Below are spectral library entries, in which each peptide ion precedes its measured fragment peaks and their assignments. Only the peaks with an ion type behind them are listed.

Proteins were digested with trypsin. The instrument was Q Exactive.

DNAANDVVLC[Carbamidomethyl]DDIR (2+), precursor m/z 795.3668
175.119 (0.17) [y1]
230.077 (0.93) [b2]
288.203 (0.67) [y2]
301.114 (1.00) [b3]
372.153 (0.11) [b4]
678.287 (0.15) [y5]
791.372 (0.92) [y6]
890.439 (0.83) [y7]
1201.549 (0.10) [y10-NH3]
1289.614 (0.12) [y11]
Match confidence: 0.99

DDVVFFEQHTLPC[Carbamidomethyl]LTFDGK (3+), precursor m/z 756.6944
171.149 (0.10) [internal VV-CO]
187.108 (0.08) [y2-NH3]
187.144 (0.06) [internal TL-CO]
197.129 (0.06) [internal TL-H2O]
199.144 (0.07) [internal VV]
203.066 (0.22) [a2]
204.134 (0.58) [y2]
215.140 (0.07) [internal TL]
219.149 (0.08) [internal VF-CO]
231.061 (0.61) [b2]
239.114 (0.07) [internal HT]
247.144 (0.06) [internal VF]
258.090 (0.10) [internal PC[Carbamidomethyl]]
277.119 (0.10) [internal FE]
302.135 (0.26) [a3]
312.119 (0.06) [b3-H2O]
319.162 (0.08) [y3]
330.130 (1.00) [b3]
371.175 (0.06) [internal LPC[Carbamidomethyl]]
429.199 (0.12) [b4]
466.230 (0.20) [y4]
567.277 (0.08) [y5]
680.360 (0.06) [y6]
734.320 (0.09) [internal PC[Carbamidomethyl]LTFD]
840.395 (0.06) [y7]
937.445 (0.74) [y8]
1050.529 (0.08) [y9]
Match confidence: 0.99

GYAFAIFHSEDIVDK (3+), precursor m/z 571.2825
120.081 (0.42) [imm F]
129.102 (0.17) [y1-H2O]
130.086 (0.11) [y1-NH3]
136.076 (0.93) [imm Y]
147.113 (0.17) [y1]
157.134 (0.06) [internal AI-CO]
185.129 (0.02) [internal AI]
191.118 (0.17) [internal AF-CO]
193.097 (1.00) [a2]
219.113 (0.22) [internal AF]
221.092 (0.31) [b2]
244.129 (0.02) [y2-H2O]
262.140 (0.19) [y2]
285.135 (0.02) [internal FH]
290.150 (0.18) [internal AFA]
292.129 (0.10) [b3]
332.109 (0.02) [internal SED]
332.196 (0.02) [internal FAI]
361.209 (0.02) [y3]
469.168 (0.03) [internal HSED]
474.292 (0.02) [y4]
805.394 (0.08) [y7]
924.442 (0.02) [y8-H2O]
942.453 (0.06) [y8]
1089.520 (0.03) [y9]
Match confidence: 0.99